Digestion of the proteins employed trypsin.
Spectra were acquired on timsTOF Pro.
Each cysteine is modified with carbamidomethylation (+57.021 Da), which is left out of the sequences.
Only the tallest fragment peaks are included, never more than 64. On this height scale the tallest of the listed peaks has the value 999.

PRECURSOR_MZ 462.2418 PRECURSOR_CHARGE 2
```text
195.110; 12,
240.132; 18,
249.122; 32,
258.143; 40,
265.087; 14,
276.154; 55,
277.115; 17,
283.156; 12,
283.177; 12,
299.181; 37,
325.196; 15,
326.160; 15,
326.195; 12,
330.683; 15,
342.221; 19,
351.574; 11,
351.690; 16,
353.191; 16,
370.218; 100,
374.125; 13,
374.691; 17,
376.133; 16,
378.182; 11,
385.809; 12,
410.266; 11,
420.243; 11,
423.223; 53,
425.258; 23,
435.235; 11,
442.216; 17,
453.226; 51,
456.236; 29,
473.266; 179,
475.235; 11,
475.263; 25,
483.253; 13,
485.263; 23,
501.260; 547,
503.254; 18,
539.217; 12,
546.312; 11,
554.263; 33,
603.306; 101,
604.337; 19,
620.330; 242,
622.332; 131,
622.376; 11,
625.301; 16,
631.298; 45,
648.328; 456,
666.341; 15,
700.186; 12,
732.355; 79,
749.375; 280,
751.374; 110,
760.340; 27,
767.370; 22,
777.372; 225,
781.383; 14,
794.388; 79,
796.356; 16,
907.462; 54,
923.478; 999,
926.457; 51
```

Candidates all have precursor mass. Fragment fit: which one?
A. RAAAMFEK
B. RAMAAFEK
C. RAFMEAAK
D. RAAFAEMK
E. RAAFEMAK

A fits best. Matched b and y ions by option: 10 for A, 7 for B, 2 for C, 4 for D and 4 for E.

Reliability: high
Ions assigned:
249.12,FE-CO internal
258.14,y2-H2O+
276.15,y2+
277.12,FE internal
299.18,b3+
342.22,a4+
353.19,b4-NH3+
370.22,b4+
423.22,y3+
473.27,a5+
483.25,b5-H2O+
501.26,b5+
554.26,y4+
620.33,a6+
625.30,y5+
631.30,b6-NH3+
648.33,b6+
749.38,a7+
760.34,b7-NH3+
767.37,y7+
777.37,b7+
923.48,parent+